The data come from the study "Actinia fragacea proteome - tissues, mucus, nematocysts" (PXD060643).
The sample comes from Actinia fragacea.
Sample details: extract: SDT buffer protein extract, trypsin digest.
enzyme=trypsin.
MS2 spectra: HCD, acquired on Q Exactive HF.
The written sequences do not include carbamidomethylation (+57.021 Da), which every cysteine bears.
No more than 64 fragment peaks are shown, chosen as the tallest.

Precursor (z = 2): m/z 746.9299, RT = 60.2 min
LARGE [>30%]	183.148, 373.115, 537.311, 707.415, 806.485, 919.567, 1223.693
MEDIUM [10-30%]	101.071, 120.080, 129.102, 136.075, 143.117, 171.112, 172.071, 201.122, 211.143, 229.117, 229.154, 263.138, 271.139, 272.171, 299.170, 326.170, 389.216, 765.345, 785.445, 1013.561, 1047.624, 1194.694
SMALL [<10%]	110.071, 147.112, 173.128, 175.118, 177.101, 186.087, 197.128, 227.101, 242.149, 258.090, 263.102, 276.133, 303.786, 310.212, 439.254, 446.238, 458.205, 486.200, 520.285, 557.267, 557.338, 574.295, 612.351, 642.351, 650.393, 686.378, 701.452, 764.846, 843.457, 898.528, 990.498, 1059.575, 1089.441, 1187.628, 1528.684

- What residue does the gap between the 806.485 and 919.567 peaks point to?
  They sit 113.082 apart, and that matches leucine or isoleucine (L/I) (residue mass 113.084).

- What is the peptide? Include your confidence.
  LGQFQLVGIPPAPR
Est. probability: 99%
Other possibilities: -

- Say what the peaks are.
  * 175.12 = y1
* 272.17 = y2
* 537.31 = y5
* 650.39 = y6
* 707.42 = y7
* 806.49 = y8
* 919.57 = y9
* 1047.62 = y10
* 1194.69 = y11
* 171.11 = b2
* 299.17 = b3
* 446.24 = b4
* 574.30 = b5
* 520.29 = y5-NH3
* 557.27 = b5-NH3
* 143.12 = a2
* 183.15 = int IP-CO
* 186.09 = int GQ
* 211.14 = int IP
* 242.15 = int QL
* 276.13 = int QF
* 389.22 = int FQL
* 101.07 = imm Q
* 120.08 = imm F